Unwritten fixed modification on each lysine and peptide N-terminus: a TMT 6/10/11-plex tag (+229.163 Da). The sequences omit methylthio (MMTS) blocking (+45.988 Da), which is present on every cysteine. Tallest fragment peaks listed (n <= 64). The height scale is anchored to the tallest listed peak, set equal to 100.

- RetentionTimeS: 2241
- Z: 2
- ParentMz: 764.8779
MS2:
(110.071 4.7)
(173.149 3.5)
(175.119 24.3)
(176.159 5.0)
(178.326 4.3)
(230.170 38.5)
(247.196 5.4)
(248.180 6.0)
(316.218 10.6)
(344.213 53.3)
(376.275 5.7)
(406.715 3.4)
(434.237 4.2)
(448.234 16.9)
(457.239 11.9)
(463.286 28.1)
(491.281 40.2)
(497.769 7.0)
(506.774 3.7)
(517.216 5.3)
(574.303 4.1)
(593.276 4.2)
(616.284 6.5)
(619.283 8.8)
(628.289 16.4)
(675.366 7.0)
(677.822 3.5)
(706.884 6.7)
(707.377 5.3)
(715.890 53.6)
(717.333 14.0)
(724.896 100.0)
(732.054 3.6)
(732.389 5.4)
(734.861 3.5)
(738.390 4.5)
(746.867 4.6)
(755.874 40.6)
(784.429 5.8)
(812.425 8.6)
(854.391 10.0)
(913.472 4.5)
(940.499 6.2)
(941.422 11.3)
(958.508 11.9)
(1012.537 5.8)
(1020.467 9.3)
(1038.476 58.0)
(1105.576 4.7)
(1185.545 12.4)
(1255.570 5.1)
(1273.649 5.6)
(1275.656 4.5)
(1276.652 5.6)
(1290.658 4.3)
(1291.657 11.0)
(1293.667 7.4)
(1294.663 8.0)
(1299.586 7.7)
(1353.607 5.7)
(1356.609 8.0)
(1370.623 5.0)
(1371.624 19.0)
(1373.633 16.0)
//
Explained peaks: 110.071 = imm H | 175.119 = y1 | 230.170 = intact tag | 316.218 = a1 | 344.213 = b1 | 406.715 = b5(2+) | 448.234 = b6-H2O(2+) | 457.239 = b6(2+) | 463.286 = a2 | 491.281 = b2 | 497.769 = b7-H2O(2+) | 506.774 = b7(2+) | 517.216 = y3 | 593.276 = y9(2+) | 616.284 = y4 | 619.283 = b8-H2O(2+) | 628.289 = b8(2+) | 675.366 = b4 | 677.822 = b9(2+) | 715.890 = precursor-H3PO4(2+) | 717.333 = y5 | 755.874 = precursor-H2O(2+) | 784.429 = a5 | 812.425 = b5 | 854.391 = y6 | 913.472 = b6 | 941.422 = y7 | 1012.537 = b7 | 1020.467 = y8-H2O | 1038.476 = y8 | 1185.545 = y9 | 1255.570 = b8
Putative peptide: NFPSHTVY(ph)VR
Assignment confidence: 99%
Not ruled out: none
Molecular formula: C64[13C]4H103N17[15N]O20P | Monoisotopic mass: 1527.7438 Da | Cleavages seen: 9 of 9 | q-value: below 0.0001 | From protein: Titin (Ttn, A2ASS6)

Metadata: Organism of origin: Mus musculus. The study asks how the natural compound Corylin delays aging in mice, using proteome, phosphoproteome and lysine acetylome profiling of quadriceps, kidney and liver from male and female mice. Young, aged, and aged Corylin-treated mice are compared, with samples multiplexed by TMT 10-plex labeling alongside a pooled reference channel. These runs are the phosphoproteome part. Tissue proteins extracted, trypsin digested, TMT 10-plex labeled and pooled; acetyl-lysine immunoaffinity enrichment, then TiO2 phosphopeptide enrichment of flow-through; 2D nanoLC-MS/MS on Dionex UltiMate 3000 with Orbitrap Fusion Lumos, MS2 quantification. Conditions of this sample: strain: C57BL/6J; material: quadriceps muscle; extract: TiO2 phosphopeptide enrichment (acetyl-lysine flow-through); sex: female; mixed groups: young, aged, aged + Corylin, pooled reference. Protease used: trypsin. The spectra were recorded on Orbitrap Fusion Lumos.